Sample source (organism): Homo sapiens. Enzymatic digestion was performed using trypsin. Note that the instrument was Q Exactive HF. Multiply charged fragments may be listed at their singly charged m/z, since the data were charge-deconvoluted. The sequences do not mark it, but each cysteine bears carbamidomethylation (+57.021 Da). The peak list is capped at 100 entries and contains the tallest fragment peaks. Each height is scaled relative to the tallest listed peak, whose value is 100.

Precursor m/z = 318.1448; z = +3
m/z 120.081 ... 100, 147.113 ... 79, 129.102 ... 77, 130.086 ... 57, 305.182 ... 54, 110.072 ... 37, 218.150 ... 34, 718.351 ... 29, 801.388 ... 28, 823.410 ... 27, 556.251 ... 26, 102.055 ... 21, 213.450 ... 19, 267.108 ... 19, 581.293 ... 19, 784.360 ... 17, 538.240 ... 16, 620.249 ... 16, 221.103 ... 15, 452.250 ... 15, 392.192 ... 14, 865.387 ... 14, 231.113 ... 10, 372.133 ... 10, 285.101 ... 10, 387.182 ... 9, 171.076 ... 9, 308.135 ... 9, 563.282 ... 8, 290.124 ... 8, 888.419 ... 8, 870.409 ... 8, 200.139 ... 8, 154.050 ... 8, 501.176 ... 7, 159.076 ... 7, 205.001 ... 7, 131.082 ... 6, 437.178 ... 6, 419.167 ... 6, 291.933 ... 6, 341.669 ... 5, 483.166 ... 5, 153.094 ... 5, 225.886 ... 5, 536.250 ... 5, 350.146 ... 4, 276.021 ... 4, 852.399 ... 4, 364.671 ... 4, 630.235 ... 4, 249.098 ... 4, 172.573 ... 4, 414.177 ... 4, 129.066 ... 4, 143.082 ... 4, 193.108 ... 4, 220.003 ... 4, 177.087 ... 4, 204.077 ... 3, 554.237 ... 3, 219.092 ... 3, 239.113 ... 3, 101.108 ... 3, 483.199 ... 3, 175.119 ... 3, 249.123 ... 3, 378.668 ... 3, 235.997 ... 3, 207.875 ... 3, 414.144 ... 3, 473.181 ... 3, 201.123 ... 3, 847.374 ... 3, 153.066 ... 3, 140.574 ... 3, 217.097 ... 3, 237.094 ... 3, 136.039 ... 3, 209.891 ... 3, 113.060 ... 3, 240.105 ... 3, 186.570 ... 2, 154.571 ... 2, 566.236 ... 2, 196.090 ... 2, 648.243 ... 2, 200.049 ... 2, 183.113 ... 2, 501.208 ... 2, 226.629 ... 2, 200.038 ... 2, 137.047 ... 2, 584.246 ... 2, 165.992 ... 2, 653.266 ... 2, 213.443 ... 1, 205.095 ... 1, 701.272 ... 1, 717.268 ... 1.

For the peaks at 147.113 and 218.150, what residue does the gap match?
gap=71.037; residue=alanine (A); residue mass=71.037

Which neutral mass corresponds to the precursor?
From (m/z − 1.00728) × 3 we get 951.413 Da.

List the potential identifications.
SM(ox)HEFSAK - near certain

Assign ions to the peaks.
101.11,imm(K)
102.06,imm(E)
110.07,imm(H)
120.08,imm(F)
129.10,y1-H2O
130.09,y1-NH3
131.08,int SA-CO
147.11,y1
153.09,y3^2+
159.08,int SA
171.08,b2-CH4SO
186.57,b3^2+
200.14,y2-H2O
201.12,y2-NH3
218.15,y2
226.63,y4^2+
239.11,int HE-CO
249.10,int HE-H2O
267.11,int HE
285.10,int M(ox)H
305.18,y3
308.14,b3-CH4SO
372.13,b3
414.14,int M(ox)HE
414.18,int HEF
437.18,b4-CH4SO
452.25,y4
473.18,a4
483.17,b4-H2O
501.18,b4
501.21,int HEFS
563.28,y5-H2O
581.29,y5
584.25,b5-CH4SO
620.25,a5
630.24,b5-H2O
648.24,b5
717.27,b6-H2O
718.35,y6
801.39,y7-CH4SO
847.37,y7-H2O
865.39,y7

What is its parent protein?
Phospholipid hydroperoxide glutathione peroxidase GPX4 (GPX4, P36969), residues 40 to 47.

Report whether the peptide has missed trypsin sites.
None were missed.

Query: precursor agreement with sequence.
Taking 318.1446 as the calculated m/z, the error equals +0.6 ppm.